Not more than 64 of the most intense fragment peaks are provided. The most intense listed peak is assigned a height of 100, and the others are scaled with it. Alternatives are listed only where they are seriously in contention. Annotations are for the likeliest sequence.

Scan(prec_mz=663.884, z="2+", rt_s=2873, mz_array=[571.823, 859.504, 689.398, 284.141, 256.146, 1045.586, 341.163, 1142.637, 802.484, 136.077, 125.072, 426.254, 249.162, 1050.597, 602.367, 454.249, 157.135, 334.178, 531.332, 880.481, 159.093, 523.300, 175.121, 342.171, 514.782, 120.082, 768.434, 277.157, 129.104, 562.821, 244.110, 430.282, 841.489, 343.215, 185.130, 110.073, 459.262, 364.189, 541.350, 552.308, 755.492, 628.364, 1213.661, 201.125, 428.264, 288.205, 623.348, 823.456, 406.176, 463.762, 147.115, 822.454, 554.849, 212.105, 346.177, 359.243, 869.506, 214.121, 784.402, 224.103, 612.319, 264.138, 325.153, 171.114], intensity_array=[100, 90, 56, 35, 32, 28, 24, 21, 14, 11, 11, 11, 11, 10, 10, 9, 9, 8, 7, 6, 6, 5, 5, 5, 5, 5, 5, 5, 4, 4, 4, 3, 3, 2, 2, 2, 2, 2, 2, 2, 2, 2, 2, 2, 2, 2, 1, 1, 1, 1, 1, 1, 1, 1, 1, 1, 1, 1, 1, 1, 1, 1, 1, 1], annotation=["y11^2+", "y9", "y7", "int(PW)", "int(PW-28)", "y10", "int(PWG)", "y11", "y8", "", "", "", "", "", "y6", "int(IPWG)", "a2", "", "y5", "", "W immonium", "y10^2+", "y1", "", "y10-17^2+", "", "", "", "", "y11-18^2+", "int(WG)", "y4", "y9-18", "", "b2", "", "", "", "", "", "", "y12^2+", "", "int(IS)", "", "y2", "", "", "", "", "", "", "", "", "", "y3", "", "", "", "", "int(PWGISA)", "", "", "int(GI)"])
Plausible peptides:
* AIPWGISATAALR, probability 99%
Mods: none | Chemical formula: C61H99N17O16 | Bonds covered: 12 of 12 | Protein: Thioredoxin-dependent peroxide reductase, mitochondrial (PRDX3, P30048) | Residues: 19-31 | Protein's organism: Homo sapiens | Residues the ladder does not order: none

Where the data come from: The specimen is from Homo sapiens. Spectra were acquired by HCD fragmentation.